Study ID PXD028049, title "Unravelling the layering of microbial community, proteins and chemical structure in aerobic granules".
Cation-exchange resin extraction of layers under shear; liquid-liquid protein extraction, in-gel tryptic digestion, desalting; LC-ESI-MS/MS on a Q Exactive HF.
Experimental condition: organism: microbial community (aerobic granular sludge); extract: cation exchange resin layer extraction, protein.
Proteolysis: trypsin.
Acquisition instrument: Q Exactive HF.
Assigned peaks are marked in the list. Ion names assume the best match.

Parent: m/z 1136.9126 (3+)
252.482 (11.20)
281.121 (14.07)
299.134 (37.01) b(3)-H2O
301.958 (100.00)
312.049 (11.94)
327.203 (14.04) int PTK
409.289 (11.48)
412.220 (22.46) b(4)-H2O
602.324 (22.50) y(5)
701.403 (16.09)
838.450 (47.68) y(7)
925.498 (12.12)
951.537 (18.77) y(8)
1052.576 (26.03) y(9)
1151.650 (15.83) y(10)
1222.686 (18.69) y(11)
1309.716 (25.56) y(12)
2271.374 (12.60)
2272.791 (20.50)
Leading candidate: NTTIPTKHSQVFSTAEDNQSAVTIHVLQGER
Assignment confidence: 0.90
Molecular formula: C145H234N44O51
Theoretical neutral mass: 3407.7070 Da
Explained intensity: 54%
Bond coverage: 7 of 30
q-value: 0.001
Stretches of unproven order: N1-Q19, H25-V26, L27-R31